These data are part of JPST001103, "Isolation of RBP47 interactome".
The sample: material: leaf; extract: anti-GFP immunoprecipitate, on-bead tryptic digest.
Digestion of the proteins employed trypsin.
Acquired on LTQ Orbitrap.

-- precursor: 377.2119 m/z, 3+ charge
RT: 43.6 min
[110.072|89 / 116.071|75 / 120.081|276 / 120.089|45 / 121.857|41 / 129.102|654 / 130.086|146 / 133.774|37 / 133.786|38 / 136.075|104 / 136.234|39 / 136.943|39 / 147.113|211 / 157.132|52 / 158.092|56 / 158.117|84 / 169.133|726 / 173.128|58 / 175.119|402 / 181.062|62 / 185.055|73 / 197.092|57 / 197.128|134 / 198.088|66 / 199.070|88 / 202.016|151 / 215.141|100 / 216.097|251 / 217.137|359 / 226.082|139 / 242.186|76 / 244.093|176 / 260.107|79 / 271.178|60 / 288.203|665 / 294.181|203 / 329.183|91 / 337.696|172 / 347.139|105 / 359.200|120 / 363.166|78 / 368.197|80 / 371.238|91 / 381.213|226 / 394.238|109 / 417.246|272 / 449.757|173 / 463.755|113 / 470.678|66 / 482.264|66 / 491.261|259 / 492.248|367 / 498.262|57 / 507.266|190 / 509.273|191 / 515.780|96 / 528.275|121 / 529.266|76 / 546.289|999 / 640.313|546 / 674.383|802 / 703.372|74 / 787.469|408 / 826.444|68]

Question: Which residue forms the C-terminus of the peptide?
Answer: Arginine, R.

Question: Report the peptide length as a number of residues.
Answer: A total of 9 residues.

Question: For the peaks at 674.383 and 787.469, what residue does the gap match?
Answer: The spacing comes out at 113.086. That corresponds to leucine or isoleucine (L/I), residue mass 113.084.

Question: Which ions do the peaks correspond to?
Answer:
158.092 → y(1)-NH3
175.119 → y(1)
197.092 → b(2)-NH3
271.178 → y(2)-NH3
288.203 → y(2)
329.183 → y(5)-NH3 2+
337.696 → y(5) 2+
394.238 → y(6) 2+
417.246 → y(3)
449.757 → y(7)-H2O 2+
507.266 → y(8)-NH3 2+
515.780 → y(8) 2+
528.275 → y(4)-H2O
529.266 → y(4)-NH3
546.289 → y(4)
674.383 → y(5)
787.469 → y(6)

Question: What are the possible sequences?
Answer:
1. VNELKEEIR [99%]

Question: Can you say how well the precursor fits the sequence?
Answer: Taking 377.2119 as the calculated m/z, the error equals 0.0 ppm.

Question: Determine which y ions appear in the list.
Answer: y1, y2, y3, y4, y5, y6 and y8.